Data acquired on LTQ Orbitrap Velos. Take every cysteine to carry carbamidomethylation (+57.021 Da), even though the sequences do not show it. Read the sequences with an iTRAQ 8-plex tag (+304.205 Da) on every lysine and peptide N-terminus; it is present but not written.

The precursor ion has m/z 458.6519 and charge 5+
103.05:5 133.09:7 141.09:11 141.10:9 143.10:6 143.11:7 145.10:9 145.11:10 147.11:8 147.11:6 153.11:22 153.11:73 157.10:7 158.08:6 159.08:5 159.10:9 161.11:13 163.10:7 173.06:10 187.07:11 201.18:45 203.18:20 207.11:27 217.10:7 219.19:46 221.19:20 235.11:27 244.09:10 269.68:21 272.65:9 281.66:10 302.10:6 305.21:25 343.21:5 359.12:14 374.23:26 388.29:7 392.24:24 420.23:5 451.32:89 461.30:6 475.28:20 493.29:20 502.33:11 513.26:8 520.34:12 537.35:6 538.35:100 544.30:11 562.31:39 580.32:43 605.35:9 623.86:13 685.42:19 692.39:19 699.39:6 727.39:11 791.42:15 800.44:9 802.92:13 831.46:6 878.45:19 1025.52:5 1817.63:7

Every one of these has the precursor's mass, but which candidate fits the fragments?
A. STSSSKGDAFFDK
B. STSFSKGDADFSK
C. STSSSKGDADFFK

B, peptide STSFSKGDADFSK. A count of matched b and y ions gives 4 for A, 12 for B and 4 for C.

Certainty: 99%
Assigned peaks: {"DA-CO internal": 159.08, "GD internal": 173.06, "DA internal": 187.07, "SF-CO internal": 207.11, "SF-H2O internal": 217.10, "SF internal": 235.11, "GDA internal": 244.09, "y2 2+": 269.68, "DAD internal": 302.10, "intact tag": 305.21, "y3 2+": 343.21, "GDAD internal": 359.12, "b1": 392.24, "y1": 451.32, "b2-H2O": 475.28, "b2": 493.29, "y7-H2O 2+": 513.26, "y2-H2O": 520.34, "y2": 538.35, "b3-H2O": 562.31, "b3": 580.32, "KGD internal": 605.35, "b6 2+": 623.86, "y3": 685.42, "SKGD internal": 692.39, "a4": 699.39, "b4": 727.39, "y4": 800.44, "b10 2+": 802.92, "y7-H2O": 1025.52}